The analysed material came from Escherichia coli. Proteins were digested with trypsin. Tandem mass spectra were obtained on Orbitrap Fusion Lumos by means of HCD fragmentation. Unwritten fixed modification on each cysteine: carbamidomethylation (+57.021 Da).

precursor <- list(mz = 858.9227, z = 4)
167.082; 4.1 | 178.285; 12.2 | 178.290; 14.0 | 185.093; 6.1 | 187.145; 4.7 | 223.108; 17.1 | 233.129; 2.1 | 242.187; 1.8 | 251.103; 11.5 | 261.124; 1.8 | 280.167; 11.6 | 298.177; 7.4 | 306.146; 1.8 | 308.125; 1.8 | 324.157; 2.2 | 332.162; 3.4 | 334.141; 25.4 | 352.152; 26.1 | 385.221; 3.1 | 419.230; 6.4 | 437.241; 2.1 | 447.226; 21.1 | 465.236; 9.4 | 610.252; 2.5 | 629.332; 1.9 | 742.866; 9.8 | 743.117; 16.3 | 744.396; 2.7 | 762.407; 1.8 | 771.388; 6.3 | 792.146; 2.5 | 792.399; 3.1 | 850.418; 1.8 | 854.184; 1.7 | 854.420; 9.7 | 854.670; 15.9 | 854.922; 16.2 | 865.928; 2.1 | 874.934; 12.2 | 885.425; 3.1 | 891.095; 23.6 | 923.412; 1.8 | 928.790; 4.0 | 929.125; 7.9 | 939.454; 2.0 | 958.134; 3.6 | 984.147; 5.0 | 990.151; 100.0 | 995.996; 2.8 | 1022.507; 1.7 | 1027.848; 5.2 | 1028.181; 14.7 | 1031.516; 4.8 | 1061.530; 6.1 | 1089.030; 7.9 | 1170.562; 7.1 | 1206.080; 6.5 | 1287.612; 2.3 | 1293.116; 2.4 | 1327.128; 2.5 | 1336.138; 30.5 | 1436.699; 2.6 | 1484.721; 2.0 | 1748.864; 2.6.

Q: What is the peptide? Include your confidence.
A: SYTLPSLPYAYDALEPHFDKQTMEIHHTK
Reliability: very strong, 99%
Close rivals: none

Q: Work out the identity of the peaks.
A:
* 385.221 = y3
* 1748.864 = y14
* 874.934 = y14 2+
* 939.454 = y15 2+
* 995.996 = y16 2+
* 1031.516 = y17 2+
* 1089.030 = y18 2+
* 1170.562 = y19 2+
* 1206.080 = y20 2+
* 1287.612 = y21 2+
* 1336.138 = y22 2+
* 891.095 = y22 3+
* 928.790 = y23 3+
* 1484.721 = y25 2+
* 990.151 = y25 3+
* 1027.848 = y26 3+
* 1061.530 = y27 3+
* 251.103 = b2
* 352.152 = b3
* 465.236 = b4
* 762.407 = b7
* 865.928 = y14-H2O 2+
* 1327.128 = y22-H2O 2+
* 334.141 = b3-H2O
* 447.226 = b4-H2O
* 744.396 = b7-H2O
* 223.108 = a2
* 324.157 = a3
* 437.241 = a4
* 854.420 = precursor-H2O 4+
* 854.670 = precursor-NH3 4+
* 167.082 = int. PS-H2O
* 185.093 = int. PS
* 233.129 = int. PY-CO
* 261.124 = int. PY
* 280.167 = int. LPS-H2O
* 298.177 = int. LPS
* 332.162 = int. PYA
* 610.252 = int. PYAYD
* 629.332 = int. PSLPYA
* 854.922 = precursor-NH3 4+ isotope
* 929.125 = y23 3+ isotope
* 1028.181 = y26 3+ isotope

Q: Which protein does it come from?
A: Superoxide dismutase [Mn] (sodA, P66828), residues 2 to 30.

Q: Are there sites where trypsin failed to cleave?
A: Missed sites: 1, after K20.

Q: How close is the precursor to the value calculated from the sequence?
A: theoretical_mz=858.9197; error=+3.5 ppm.